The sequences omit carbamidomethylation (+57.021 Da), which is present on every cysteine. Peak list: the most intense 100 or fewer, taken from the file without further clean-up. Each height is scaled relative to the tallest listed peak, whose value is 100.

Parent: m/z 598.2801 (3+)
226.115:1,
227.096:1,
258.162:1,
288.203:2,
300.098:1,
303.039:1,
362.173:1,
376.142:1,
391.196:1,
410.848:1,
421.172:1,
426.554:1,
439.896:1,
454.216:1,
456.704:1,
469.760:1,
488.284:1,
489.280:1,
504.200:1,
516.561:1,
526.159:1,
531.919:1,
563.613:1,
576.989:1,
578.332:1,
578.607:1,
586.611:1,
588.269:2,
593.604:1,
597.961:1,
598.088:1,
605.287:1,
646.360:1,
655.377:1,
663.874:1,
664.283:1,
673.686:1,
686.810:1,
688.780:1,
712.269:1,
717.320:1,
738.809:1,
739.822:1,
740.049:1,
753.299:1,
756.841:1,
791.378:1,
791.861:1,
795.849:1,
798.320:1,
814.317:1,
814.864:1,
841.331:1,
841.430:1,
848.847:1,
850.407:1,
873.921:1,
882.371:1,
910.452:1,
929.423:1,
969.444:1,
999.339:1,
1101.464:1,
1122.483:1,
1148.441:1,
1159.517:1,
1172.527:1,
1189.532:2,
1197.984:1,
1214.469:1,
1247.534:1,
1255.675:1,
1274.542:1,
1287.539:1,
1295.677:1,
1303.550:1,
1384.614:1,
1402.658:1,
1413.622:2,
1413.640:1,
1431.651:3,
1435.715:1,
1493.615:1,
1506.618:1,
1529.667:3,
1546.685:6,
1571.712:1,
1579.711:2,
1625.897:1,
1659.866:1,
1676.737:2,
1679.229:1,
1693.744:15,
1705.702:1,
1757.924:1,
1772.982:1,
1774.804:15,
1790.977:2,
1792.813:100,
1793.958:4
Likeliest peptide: VFDKDGNGYISAAELR with a calcium ion in place of two protons (+37.947 Da) (unlocalised) - 0.40
Observed mass: 1791.818 Da
Fragment ions:
288.203 y2 +LR
488.284 y4 +AE
1303.550 y12
1431.651 y13 +K
1546.685 y14 +D
1693.744 y15 +F
362.173 b3 +VFD
1413.640 y13-H2O
1529.667 y14-NH3
1287.539 b12-H2O
1792.813 precursor
391.196 internal FDK

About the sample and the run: Sample origin: Homo sapiens. Sample conditions: strain: Caco-2; material: cells. Proteins were digested with trypsin. Instrument used: Q Exactive. Note that fragments of known charge are reported as if singly charged.